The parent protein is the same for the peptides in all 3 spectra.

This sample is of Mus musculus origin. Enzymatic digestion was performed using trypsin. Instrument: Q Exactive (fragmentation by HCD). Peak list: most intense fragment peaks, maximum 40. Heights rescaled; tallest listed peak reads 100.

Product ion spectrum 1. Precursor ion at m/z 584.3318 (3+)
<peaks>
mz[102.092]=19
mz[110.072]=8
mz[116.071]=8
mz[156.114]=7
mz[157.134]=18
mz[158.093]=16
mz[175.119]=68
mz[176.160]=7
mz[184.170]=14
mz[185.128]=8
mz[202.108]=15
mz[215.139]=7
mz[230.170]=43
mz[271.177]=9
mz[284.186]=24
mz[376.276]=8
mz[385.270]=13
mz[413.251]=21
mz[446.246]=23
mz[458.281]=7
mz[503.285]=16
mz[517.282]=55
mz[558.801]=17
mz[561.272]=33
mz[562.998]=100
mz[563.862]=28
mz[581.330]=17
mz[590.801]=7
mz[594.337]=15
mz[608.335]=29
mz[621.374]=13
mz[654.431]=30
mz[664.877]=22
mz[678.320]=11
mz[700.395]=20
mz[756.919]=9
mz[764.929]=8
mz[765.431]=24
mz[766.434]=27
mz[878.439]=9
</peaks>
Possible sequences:
1) (tmt)-TDDK(tmt)DM(ox)VLALR | very high
Identified fragments: 562.998 -> parent-CH4SO+++, 175.119 -> y1, 517.282 -> b5++, 230.170 -> intact tag, 561.272 -> b3, 654.431 -> y6-CH4SO, 446.246 -> b2, 158.093 -> y1-NH3, 271.177 -> y2-NH3, 590.801 -> b6++

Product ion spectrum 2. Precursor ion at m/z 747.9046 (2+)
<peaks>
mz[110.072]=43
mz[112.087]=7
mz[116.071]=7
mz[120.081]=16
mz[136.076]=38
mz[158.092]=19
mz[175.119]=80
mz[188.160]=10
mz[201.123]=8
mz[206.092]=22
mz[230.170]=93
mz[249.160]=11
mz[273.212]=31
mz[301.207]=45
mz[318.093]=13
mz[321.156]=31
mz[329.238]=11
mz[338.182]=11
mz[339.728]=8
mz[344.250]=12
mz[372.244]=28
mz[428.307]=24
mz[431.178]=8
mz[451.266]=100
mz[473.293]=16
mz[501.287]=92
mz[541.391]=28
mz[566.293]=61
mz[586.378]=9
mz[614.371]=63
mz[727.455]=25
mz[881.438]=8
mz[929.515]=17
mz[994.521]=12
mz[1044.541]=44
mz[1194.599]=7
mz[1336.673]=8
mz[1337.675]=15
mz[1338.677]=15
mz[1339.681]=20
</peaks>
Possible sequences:
1) (tmt)-AAEILSDN(deam)IYR | very high
Identified fragments: 451.266 -> y3, 230.170 -> intact tag, 501.287 -> b3, 175.119 -> y1, 614.371 -> b4, 566.293 -> y4, 301.207 -> b1, 1044.541 -> b8, 136.076 -> immonium Y, 273.212 -> a1, 321.156 -> y2-NH3, 372.244 -> b2, 727.455 -> b5, 158.092 -> y1-NH3, 929.515 -> b7, 473.293 -> a3, 318.093 -> int SDN(deam), 344.250 -> a2, 994.521 -> y8, 338.182 -> y2, 586.378 -> a4, 881.438 -> y7, 431.178 -> int LSDN(deam), 201.123 -> int LS, 1194.599 -> y10, 112.087 -> immonium R-NH3

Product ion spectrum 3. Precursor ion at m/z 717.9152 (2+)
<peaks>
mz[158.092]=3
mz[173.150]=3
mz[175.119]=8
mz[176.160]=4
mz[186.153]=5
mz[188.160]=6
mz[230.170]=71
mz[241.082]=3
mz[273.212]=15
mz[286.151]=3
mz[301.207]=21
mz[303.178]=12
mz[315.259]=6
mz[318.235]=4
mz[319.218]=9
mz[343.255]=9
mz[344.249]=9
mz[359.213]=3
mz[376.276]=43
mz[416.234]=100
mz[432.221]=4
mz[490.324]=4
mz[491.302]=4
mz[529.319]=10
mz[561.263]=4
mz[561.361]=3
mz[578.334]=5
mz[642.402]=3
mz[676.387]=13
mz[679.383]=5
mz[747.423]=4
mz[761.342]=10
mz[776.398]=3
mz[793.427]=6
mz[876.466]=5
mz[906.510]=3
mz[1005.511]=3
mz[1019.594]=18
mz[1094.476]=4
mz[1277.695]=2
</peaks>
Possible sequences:
1) (tmt)-AN(deam)LINTSDK(tmt) | very high
Identified fragments: 416.234 -> b2, 230.170 -> intact tag, 376.276 -> y1, 301.207 -> b1, 1019.594 -> y7, 273.212 -> a1, 529.319 -> b3, 793.427 -> y5, 578.334 -> y3, 679.383 -> y4, 491.302 -> y2, 906.510 -> y6, 776.398 -> y5-NH3, 642.402 -> b4

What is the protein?
Nebulin (Neb, A0A571BF58).